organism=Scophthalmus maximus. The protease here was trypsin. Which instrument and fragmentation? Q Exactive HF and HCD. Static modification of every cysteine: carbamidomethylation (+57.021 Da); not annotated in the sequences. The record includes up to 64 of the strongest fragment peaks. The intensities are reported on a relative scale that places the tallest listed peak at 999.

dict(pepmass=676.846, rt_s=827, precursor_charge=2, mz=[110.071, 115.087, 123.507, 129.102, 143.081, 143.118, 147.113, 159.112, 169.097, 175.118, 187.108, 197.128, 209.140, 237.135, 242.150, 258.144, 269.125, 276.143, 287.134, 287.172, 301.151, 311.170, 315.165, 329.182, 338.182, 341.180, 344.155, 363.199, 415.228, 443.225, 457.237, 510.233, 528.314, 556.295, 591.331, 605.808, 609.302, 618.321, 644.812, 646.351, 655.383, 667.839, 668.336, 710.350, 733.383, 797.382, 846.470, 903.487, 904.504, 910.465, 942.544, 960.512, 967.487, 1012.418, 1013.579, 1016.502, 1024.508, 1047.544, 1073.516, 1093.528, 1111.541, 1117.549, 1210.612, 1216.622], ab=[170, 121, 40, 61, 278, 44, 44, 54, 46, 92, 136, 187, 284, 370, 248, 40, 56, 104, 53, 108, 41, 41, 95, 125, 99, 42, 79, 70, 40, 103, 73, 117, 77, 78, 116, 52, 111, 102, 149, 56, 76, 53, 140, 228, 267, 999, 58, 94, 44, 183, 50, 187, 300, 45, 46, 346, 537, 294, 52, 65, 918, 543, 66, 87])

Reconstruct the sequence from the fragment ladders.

Charge 2+ and m/z 676.846 put the neutral mass of the precursor at 1351.677 Da.

y series, C-terminal end first, starting from the mass of water plus a proton (19.018):
y1 175.118: +156.100 = R
y3 363.199: +188.081 = possibly G + M, or S + T
y4 510.233: +147.034 = M(+15.99)
y5 609.302: +99.069 = V
y6 710.350: +101.048 = T
y7 797.382: +87.032 = S
y8 910.465: +113.083 = L/I
y9 967.487: +57.022 = G
y10 1024.508: +57.021 = G
y11 1111.541: +87.033 = S
y12 1210.612: +99.071 = V
Beyond the last y ion, up to the whole peptide (MH+): 142.07 = possibly A + A

Reading from the N-terminal end, the b series starts at a proton (1.007):
b2 143.081: +142.074 = possibly A + A
b3 242.150: +99.069 = V
b4 329.182: +87.032 = S
b? 443.225: +114.043 = possibly N, or G + G

The steps fix {142.074}VSGGLSTVM(+15.99){188.081}R, where a mass stands for residues that they leave open. L stands for leucine or isoleucine, which have the same mass.

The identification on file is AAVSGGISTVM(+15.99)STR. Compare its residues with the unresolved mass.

142.074 Da is AA, whose residues add up to 142.074.
188.081 Da is ST, whose residues add up to 188.080.
Peptide mass: 1351.677 Da (calculated).

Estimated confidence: firm, 99%
Peak assignments: a_2 115.09, b_2 143.08, int(VS-CO) 159.11, int(VS-H2O) 169.10, y_1 175.12, int(VS) 187.11, b_3 242.15, int(AVS) 258.14, int(VSGG) 301.15, b_4-H2O 311.17, int(AVSG) 315.17, b_4 329.18, y_3 363.20, a_6 415.23, b_6 443.23, y_4 510.23, y_12++ 605.81, y_5 609.30, y_6-CH4SO 646.35, precursor-H2O++ 667.84, precursor-NH3++ 668.34, y_6 710.35, y_7-CH4SO 733.38, y_7 797.38, y_8-CH4SO 846.47, y_9-CH4SO 903.49, y_8 910.47, y_10-CH4SO 960.51, y_9 967.49, y_10 1024.51, y_11-CH4SO 1047.54, y_11-H2O 1093.53, y_11 1111.54, y_12 1210.61
Another precursor seems to contribute: HVTPSVDGLGSER (2+, m/z 677.34): b_2 237.14, b_3 338.18, y_6 618.32, y_10 1016.50, y_11 1117.55, y_12 1216.62